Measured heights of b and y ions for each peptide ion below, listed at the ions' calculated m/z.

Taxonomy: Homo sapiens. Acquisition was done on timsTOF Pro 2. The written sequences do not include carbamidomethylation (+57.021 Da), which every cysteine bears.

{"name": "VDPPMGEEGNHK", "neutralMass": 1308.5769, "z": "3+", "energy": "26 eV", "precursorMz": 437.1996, "peaks": [[228.122, 26, "y4++"], [284.172, 11, "y2"], [385.675, 34, "y7++"], [409.208, 26, "b4"], [451.195, 20, "y8++"], [455.236, 45, "y4"], [499.722, 26, "y9++"], [540.249, 5, "b5"], [548.248, 100, "y10++"], [584.279, 24, "y5"], [713.321, 20, "y6"], [726.313, 19, "b7"], [770.343, 20, "y7"], [901.383, 25, "y8"], [998.436, 39, "y9"]]}

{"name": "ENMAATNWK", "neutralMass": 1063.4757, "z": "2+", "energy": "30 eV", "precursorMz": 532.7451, "peaks": [[244.093, 30, "b2"], [333.192, 45, "y2"], [375.133, 29, "b3"], [446.170, 22, "b4"], [447.235, 18, "y3"], [517.208, 6, "b5"], [548.283, 38, "y4"], [619.320, 100, "y5"], [690.357, 40, "y6"], [732.298, 28, "b7"], [821.397, 28, "y7"], [918.377, 20, "b8"], [935.440, 20, "y8"]]}

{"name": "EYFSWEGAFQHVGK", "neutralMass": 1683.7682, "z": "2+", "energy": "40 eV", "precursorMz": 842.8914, "peaks": [[204.134, 10, "y2"], [293.113, 59, "b2"], [303.203, 9, "y3"], [440.182, 37, "b3"], [440.262, 88, "y4"], [527.214, 32, "b4"], [568.320, 27, "y5"], [713.293, 20, "b5"], [715.389, 31, "y6"], [786.426, 39, "y7"], [842.336, 16, "b6"], [843.447, 100, "y8"], [899.357, 11, "b7"], [970.394, 7, "b8"], [972.490, 96, "y9"], [1117.463, 8, "b9"], [1158.569, 23, "y10"], [1245.521, 4, "b10"], [1245.601, 14, "y11"], [1382.580, 2, "b11"], [1392.670, 7, "y12"], [1481.648, 6, "b12"]]}

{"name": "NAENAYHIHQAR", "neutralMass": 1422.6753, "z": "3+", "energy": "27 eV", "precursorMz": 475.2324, "peaks": [[312.682, 36, "y5++"], [315.130, 21, "b3"], [374.215, 18, "y3"], [381.212, 47, "y6++"], [462.744, 100, "y7++"], [498.262, 48, "y8++"], [511.274, 47, "y4"], [555.284, 73, "y9++"], [619.805, 79, "y10++"], [624.358, 20, "y5"], [625.289, 7, "b11++"], [655.323, 52, "y11++"], [761.417, 18, "y6"], [924.480, 18, "y7"], [995.517, 7, "y8"]]}

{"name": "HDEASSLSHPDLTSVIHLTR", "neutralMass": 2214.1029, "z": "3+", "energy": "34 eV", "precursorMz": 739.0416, "peaks": [[253.093, 24, "b2"], [382.136, 35, "b3"], [453.173, 77, "b4"], [482.710, 70, "b9++"], [526.310, 22, "y4"], [588.749, 57, "b11++"], [626.356, 48, "y11++"], [639.394, 44, "y5"], [645.291, 100, "b12++"], [738.402, 37, "y13++"], [739.331, 60, "b14++"], [740.321, 56, "b7"], [827.353, 51, "b8"], [917.495, 56, "y17++"], [926.542, 12, "y8"], [964.412, 11, "b9"], [982.016, 37, "y18++"], [1039.529, 38, "y19++"], [1039.626, 13, "y9"], [1251.706, 44, "y11"]]}

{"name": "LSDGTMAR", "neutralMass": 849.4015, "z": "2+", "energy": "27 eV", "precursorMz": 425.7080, "peaks": [[201.123, 9, "b2"], [373.172, 18, "b4"], [377.197, 16, "y3"], [474.219, 3, "b5"], [478.244, 8, "y4"], [535.266, 32, "y5"], [650.293, 29, "y6"], [737.325, 100, "y7"]]}